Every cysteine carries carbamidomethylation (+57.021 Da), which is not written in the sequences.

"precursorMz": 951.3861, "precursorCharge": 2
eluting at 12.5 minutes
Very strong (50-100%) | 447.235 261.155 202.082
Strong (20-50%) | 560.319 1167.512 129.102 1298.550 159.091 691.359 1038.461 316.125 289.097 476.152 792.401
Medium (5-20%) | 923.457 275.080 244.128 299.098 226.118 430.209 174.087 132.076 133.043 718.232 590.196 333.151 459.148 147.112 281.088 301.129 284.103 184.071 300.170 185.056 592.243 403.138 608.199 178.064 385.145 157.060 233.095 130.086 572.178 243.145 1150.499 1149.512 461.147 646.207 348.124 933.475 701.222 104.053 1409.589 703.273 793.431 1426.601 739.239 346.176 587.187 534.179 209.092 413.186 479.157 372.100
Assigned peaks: y1+ +K = 147.112, y2+ +N = 261.155, y3+ +W = 447.235, y4+ +L = 560.319, y5+ +M = 691.359, y6+ +T = 792.401, y7+ +M = 923.457, y8+ +D = 1038.461, y9+ +E = 1167.512, y10+ +M = 1298.550, y11+ +Q = 1426.601, b2+ +NS = 202.082, b3+ +N = 316.125, b4+ +C = 476.152, y1-H2O+ = 129.102, y1-NH3+ = 130.086, y2-H2O+ = 243.145, y2-NH3+ = 244.128, y3-NH3+ = 430.209, y9-H2O+ = 1149.512, y9-NH3+ = 1150.499, y11-NH3+ = 1409.589, b2-H2O+ = 184.071, b2-NH3+ = 185.056, b3-NH3+ = 299.098, b5-NH3+ = 587.187, b6-NH3+ = 718.232, a2+ = 174.087, MT internal = 233.095, NC internal = 275.080, CQ internal = 289.097, LW internal = 300.170, WN internal = 301.129, TML internal = 346.176, DMT internal = 348.124, NCQ internal = 403.138, NCQM internal = 534.179, Imm-M = 104.053, Imm-C(cam) = 133.043, Imm-W = 159.091
Likeliest peptide: NSNCQMEDMTMLWNK - 99%
Formula: C76H120N22O27S4 | Precursor mass error: +0.0 ppm | Matched intensity: 80% | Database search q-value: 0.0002 | Neutral mass: 1900.758 Da | Order not shown by the fragments: N1-S2

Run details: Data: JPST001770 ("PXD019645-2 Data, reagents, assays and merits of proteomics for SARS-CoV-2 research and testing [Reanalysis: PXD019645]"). enzyme=trypsin. The experiment used Orbitrap Fusion Lumos as its mass spectrometer.